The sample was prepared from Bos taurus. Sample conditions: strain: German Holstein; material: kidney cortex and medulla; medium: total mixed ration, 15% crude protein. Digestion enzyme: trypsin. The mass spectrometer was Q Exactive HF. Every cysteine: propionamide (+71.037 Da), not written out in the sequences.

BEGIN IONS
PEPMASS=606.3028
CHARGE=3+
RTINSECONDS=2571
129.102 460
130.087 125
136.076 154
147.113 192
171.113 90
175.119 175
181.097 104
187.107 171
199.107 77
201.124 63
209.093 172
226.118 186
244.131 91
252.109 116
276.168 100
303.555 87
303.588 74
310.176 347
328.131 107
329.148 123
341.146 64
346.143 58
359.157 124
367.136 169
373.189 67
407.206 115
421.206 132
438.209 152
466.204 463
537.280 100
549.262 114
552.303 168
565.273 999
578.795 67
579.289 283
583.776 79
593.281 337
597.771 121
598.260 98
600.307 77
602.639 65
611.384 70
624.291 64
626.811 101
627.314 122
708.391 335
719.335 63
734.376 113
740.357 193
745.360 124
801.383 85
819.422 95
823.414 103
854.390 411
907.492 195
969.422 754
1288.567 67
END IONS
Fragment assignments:
129.102,y1-H2O+
130.087,y1-NH3+
136.076,imm(Y)
147.113,y1+
171.113,internal PT-CO
181.097,internal PT-H2O
199.107,internal PT
252.109,b2+
310.176,y2+
328.131,internal PTM(+15.99)-H2O
329.148,internal NDV
346.143,internal PTM(+15.99)
367.136,b3+
373.189,b7-H2O++
421.206,y3-H2O+
438.209,a4+
466.204,b4+
537.280,a5+
552.303,y4+
565.273,b5+
624.291,b12-H2O++
626.811,y11++
627.314,y11++ 13C
708.391,y6+
745.360,b7-H2O+
819.422,y7-NH3+
907.492,y8+
Proposed peptide: HNDVVPTM(+15.99)AQGVLEYK (prob. 50%) / HNDVVPTM(+15.99)AQGVIEYK (prob. 50%)
These differ only by I and L, which have the same mass.
Probable second peptide in the scan: DKDNFWMTR (2+, m/z 606.78): y1+ 175.119, b2+ 244.131, y2+ 276.168, b3+ 359.157, y3+ 407.206, y5+ 740.357, y7+ 969.422